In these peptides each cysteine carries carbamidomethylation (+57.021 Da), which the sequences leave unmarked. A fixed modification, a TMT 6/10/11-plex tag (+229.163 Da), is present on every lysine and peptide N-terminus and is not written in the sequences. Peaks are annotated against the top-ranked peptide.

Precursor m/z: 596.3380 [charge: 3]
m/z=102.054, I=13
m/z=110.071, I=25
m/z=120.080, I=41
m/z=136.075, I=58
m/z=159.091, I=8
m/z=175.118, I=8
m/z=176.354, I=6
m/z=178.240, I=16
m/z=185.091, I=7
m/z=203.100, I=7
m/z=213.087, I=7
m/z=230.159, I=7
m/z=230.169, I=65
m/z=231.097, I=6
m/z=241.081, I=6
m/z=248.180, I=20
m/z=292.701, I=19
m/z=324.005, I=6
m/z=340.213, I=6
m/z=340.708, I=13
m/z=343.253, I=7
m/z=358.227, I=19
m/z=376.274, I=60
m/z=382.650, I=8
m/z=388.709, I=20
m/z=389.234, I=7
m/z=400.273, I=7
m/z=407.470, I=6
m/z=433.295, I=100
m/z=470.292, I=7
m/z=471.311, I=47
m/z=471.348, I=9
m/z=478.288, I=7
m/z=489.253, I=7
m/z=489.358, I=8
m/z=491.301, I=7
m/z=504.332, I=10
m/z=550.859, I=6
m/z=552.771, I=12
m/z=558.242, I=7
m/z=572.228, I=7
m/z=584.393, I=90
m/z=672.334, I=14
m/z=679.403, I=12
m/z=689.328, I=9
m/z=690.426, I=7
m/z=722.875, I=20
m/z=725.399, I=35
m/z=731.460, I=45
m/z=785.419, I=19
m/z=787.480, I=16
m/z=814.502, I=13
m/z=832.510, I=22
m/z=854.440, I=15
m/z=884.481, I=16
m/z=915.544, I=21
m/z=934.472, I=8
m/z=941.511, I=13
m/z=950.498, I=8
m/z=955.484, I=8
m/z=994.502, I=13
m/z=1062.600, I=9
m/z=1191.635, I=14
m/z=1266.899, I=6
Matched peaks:
376.274: y1+
433.295: y2+
725.399: y4+
854.440: y5+
955.484: y6+
358.227: b1+
471.311: b2+
584.393: b3+
731.460: b4+
832.510: b5+
1062.600: b7+
1191.635: b8+
814.502: b5-H2O+
915.544: b6-H2O+
185.091: int TT-H2O
203.100: int TT
213.087: int TE-H2O
231.097: int TE
102.054: immonium E
120.080: immonium F
136.075: immonium Y
230.169: cleaved tag
Possible identities: {"QLIFTTEEYGK": "almost certain"}
Molecular formula: C77[13C]8H133N15[15N]2O24 | Calculated monoisotopic mass: 1785.9918 Da | Mass error: +0.2 ppm | Intensity explained: 61% | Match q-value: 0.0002 | From protein: Translin associated factor X (TSNAX, A0ABI7XEE0) | Position in protein: 151-161 | Measured neutral mass: 1785.992 Da | Stretches of unproven order: none

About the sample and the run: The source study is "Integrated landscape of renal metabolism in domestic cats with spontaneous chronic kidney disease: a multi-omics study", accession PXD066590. The specimen is from Felis catus. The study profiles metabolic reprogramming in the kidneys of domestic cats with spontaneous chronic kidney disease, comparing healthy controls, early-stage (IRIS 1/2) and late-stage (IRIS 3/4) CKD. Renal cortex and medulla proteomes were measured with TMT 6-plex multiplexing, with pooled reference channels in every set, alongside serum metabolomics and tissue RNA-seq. Conditions of this sample: material: kidney medulla. Proteolysis was carried out with trypsin. What were the spectra measured on? Orbitrap Fusion Lumos.